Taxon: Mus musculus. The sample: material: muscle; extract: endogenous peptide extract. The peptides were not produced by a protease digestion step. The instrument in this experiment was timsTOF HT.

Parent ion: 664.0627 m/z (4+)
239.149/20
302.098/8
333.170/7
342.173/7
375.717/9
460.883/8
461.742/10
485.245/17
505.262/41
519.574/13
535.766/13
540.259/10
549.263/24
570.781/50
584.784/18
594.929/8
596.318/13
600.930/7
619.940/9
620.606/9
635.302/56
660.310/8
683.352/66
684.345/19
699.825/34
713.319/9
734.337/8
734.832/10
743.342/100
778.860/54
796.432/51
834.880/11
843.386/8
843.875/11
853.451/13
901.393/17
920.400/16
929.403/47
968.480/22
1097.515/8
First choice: VRPQDSIGDEASEEMSSSSSSRRR - high, 99%
Mods: none; Chemical formula: C102H173N37O44S; Calculated monoisotopic mass: 2652.2158 Da; Cleavages seen: 12 of 23; Protein's organism: Mus musculus; Measured neutral mass: 2652.222 Da
Peak assignments: b_2-NH3 at 239.149 | int GDE at 302.098 | b_6-H2O 2+ at 333.170 | b_6 2+ at 342.173 | y_8 2+ at 461.742 | y_9 2+ at 505.262 | y_14 3+ at 519.574 | b_10-H2O 2+ at 540.259 | b_10 2+ at 549.263 | y_10 2+ at 570.781 | b_11 2+ at 584.784 | b_5 at 596.318 | y_16 3+ at 600.930 | y_17 3+ at 619.940 | y_11 2+ at 635.302 | b_6 at 683.352 | y_12 2+ at 699.825 | y_13-H2O 2+ at 734.337 | y_13-NH3 2+ at 734.832 | y_13 2+ at 743.342 | y_14 2+ at 778.860 | b_7 at 796.432 | y_15 2+ at 843.386 | b_8 at 853.451 | b_17-NH3 2+ at 901.393 | y_17-H2O 2+ at 920.400 | y_17 2+ at 929.403 | b_9 at 968.480 | b_10 at 1097.515